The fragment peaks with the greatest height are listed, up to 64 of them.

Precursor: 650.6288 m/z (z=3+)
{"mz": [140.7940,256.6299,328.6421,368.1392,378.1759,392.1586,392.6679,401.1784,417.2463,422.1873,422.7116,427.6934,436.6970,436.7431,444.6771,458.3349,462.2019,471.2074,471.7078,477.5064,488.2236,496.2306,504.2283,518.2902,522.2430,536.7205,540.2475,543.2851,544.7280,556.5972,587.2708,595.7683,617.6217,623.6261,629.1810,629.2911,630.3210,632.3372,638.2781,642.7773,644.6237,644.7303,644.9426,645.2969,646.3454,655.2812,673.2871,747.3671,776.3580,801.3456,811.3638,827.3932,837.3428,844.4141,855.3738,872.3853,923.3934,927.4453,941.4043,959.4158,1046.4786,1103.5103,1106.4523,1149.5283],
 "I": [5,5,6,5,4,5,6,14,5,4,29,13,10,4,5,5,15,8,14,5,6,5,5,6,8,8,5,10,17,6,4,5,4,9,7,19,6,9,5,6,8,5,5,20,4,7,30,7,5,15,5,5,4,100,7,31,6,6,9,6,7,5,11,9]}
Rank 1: (cam)-ERNTDQASM(ox)PDNTAAQK 0.55 or E(cam)RNTDQASM(ox)PDNTAAQK 0.10
The fragments leave the site open.
Annotated peaks under the best match: b6-NH3++ at 392.67, b6++ at 401.18, y4 at 417.25, y8++ at 422.71, b7-H2O++ at 427.69, b7++ at 436.70, b8-H2O++ at 471.21, y9++ at 496.23, y5 at 518.29, b4-H2O at 540.25, b9-H2O++ at 544.73, prec-CH4SO+++ at 629.29, y6 at 632.34, prec-H2O+++ at 644.62, prec-NH3+++ at 644.94, a5 at 645.30, b5-H2O at 655.28, b5 at 673.29, y7 at 747.37, b6 at 801.35, y8-NH3 at 827.39, y8 at 844.41, b7 at 872.39, b8-H2O at 941.40, b8 at 959.42, b9 at 1106.45, y11 at 1149.53

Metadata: Sample: Homo sapiens. The study asks which C-terminal tail residues of glucagon-family class B1 GPCRs (GCGR, GIPR, GLP-1R) become phosphorylated after agonist stimulation. In this bottom-up dataset, HEK293-derived cells transiently expressing FLAG-tagged GCGR or GIPR were stimulated for 10 min with 1 µM native peptide agonist or DMSO vehicle. In a further GCGR experiment, cells were treated with a biotinylated agonist or antagonist and the receptor was enriched on streptavidin. Receptors were immunoprecipitated or enriched and digested with trypsin for phosphopeptide quantification. Experimental condition: strain: FreeStyle 293-F; material: cells; treatment: glucagon (1-29); dose: 1 µM; time: 10 min. enzyme=trypsin.